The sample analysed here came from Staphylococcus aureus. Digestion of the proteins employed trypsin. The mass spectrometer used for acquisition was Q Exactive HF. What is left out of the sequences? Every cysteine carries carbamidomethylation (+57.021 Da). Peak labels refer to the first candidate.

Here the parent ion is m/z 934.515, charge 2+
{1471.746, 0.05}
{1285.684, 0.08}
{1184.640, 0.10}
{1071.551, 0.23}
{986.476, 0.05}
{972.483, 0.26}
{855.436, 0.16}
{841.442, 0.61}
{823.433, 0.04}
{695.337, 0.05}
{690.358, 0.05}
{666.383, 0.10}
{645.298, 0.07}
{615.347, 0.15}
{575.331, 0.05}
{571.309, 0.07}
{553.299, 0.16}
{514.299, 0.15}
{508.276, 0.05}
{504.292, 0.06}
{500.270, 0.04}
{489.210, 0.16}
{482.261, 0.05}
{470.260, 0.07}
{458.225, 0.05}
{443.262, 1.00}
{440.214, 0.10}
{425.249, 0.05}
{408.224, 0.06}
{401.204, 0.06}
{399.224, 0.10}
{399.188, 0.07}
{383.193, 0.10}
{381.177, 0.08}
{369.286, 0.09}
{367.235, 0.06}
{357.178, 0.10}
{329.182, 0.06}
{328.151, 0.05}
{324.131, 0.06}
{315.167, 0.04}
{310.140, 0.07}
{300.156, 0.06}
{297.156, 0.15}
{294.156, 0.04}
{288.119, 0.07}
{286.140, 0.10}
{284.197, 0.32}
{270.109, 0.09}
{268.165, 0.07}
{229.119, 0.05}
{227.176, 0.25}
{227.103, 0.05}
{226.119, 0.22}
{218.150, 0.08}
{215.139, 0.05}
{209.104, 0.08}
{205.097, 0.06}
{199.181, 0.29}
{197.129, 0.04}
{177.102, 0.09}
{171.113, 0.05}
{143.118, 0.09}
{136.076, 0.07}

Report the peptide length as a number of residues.
Residue count: 18.

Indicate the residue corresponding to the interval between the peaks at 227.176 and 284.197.
The spacing comes out at 57.021. That corresponds to glycine (G), residue mass 57.021.

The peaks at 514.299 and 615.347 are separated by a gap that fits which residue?
The residue mass of threonine (T) is 101.048, which matches the gap of 101.048.

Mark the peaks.
- 218.15: y2 +AK
- 443.26: y4 +PQ
- 514.30: y5 +A
- 615.35: y6 +T
- 841.44: y8 +PE
- 972.48: y9 +M
- 1071.55: y10 +V
- 1184.64: y11 +I
- 1285.68: y12 +T
- 1471.75: y14 +DA
- 227.18: b2 +LL
- 284.20: b3 +G
- 329.18: y3-NH3
- 425.25: y4-H2O
- 823.43: y8-H2O
- 666.38: b7-H2O
- 199.18: a2
- 143.12: LG-CO internal
- 171.11: LG internal
- 197.13: TI-H2O internal
- 215.14: TI internal
- 226.12: PQ internal
- 227.10: PE internal
- 229.12: ID internal
- 270.11: DAT-H2O internal
- 286.14: GID internal
- 288.12: DAT internal
- 297.16: APQ internal
- 300.16: IDA internal
- 310.14: PET-H2O internal
- 328.15: PET internal
- 357.18: GIDA internal
- 399.19: PETA internal
- 399.22: LGID internal
- 401.20: IDAT internal

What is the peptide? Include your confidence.
LLGIDATIVMPETAPQAK, high